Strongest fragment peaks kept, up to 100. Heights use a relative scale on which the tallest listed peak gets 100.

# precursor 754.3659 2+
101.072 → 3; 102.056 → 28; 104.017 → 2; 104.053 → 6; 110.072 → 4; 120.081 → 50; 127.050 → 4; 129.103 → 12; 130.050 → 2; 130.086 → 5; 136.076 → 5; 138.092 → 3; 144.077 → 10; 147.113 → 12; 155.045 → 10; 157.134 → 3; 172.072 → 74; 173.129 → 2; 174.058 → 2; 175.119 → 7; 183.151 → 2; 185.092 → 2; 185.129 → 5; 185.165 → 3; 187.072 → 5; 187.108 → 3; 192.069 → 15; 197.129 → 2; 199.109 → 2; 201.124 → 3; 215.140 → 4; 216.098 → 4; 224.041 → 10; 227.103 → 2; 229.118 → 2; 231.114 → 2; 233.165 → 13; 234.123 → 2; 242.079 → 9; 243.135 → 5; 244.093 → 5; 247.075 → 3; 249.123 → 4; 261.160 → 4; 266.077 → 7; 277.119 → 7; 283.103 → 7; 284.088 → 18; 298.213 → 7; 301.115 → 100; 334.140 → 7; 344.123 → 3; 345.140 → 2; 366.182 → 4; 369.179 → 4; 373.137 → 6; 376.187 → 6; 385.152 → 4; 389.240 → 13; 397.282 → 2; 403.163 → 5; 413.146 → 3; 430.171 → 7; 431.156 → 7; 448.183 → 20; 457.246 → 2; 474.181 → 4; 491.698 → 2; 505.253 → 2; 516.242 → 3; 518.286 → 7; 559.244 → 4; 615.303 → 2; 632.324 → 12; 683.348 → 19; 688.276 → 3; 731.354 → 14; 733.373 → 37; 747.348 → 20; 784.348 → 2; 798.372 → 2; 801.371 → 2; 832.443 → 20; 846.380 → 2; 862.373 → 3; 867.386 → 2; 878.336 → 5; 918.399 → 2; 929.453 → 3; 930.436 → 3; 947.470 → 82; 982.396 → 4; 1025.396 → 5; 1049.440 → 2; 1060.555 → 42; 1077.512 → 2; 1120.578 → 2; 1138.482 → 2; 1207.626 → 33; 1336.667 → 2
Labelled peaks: no ion series assigned
Peptide candidates: no reliable match

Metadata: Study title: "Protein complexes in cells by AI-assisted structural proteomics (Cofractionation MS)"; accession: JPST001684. Sample source (organism): Bacillus subtilis subsp. subtilis str. 168. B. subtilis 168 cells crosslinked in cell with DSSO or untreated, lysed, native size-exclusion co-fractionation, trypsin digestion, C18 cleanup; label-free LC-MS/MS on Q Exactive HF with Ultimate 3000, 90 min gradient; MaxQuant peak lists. Conditions of this sample: strain: 168. Proteins were cut into peptides with trypsin.